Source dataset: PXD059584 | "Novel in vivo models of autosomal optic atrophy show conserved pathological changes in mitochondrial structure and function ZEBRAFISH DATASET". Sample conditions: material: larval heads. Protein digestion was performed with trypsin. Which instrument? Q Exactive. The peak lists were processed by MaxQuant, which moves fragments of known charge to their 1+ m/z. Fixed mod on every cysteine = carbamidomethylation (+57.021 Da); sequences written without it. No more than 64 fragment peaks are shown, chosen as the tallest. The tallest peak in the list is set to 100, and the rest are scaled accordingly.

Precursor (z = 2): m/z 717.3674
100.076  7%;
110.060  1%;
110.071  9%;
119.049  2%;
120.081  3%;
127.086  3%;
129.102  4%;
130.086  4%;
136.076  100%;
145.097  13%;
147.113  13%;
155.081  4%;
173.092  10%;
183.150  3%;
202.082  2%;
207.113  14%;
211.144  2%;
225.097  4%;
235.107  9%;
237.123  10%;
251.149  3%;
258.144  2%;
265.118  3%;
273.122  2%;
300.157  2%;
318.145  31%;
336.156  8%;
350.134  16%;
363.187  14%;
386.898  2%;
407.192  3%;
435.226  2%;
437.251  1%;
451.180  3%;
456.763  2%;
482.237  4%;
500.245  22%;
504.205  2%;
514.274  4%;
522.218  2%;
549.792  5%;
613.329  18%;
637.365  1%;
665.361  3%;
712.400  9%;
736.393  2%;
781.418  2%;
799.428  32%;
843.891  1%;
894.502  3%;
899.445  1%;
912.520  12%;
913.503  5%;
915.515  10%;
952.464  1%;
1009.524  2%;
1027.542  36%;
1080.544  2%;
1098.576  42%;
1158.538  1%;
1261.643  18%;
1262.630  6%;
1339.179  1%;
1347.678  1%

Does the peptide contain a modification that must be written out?
No, there is none to report.

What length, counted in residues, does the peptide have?
13 residues long.

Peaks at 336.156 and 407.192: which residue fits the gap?
The gap amounts to 71.036; the matching residue is alanine (A) at residue mass 71.037.

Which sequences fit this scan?
ATYADLSVLHSEK, 99%

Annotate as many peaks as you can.
Imm-H 110.07; y1-H2O 129.10; y1-NH3 130.09; Imm-Y 136.08; a2 145.10; y1 147.11; b2-H2O 155.08; b2 173.09; int. YA-CO 207.11; int. HS 225.10; int. YA 235.11; int. TY-CO 237.12; int. LH 251.15; y2-H2O 258.14; int. TY 265.12; int. ADL 300.16; b3-H2O 318.15; b3 336.16; int. YAD 350.13; y3 363.19; b4 407.19; int. SVLH 437.25; int. TYAD 451.18; y8++ 456.76; y4-H2O 482.24; y4 500.25; b5-H2O 504.21; y9++ 514.27; b5 522.22; y10++ 549.79; y5 613.33; y6 712.40; y7-H2O 781.42; y7 799.43; y8-H2O 894.50; y8 912.52; y9-H2O 1009.52; y9 1027.54; y10 1098.58; y11 1261.64

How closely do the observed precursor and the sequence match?
Error +0.3 ppm vs. calculated m/z 717.3672.